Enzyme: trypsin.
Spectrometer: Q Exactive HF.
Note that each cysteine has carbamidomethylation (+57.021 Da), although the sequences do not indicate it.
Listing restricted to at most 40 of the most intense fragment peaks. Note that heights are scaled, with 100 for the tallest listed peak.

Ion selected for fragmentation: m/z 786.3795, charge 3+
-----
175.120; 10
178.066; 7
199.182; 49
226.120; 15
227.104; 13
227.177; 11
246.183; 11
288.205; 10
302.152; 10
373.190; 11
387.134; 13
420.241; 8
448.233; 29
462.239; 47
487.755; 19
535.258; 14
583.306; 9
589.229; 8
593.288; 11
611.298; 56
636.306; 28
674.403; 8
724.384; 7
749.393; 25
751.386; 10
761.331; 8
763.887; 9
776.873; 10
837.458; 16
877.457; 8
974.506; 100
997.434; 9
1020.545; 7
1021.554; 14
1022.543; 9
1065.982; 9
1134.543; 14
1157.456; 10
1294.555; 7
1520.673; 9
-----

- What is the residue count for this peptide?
  The peptide has 20 residues.

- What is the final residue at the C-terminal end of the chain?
  It is lysine (K).

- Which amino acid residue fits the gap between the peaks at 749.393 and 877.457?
  The separation is 128.064, consistent with glutamine (Q) at residue mass 128.059.

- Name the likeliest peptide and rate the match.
  LIPGHGVYPECCPQLTCEVK
Chance of being right: 99%

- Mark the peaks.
  199.182 -> a2, 226.120 -> internal PQ, 227.104 -> internal PE, 227.177 -> b2, 246.183 -> y2, 387.134 -> internal PEC, 448.233 -> internal PGHGV, 487.755 -> y8++, 535.258 -> y4, 611.298 -> internal PGHGVY, 636.306 -> y5, 674.403 -> b7, 749.393 -> y6, 877.457 -> y7, 974.506 -> y8, 1065.982 -> y18++, 1134.543 -> y9, 1294.555 -> y10, 1520.673 -> y12

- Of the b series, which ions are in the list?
  b2 and b7.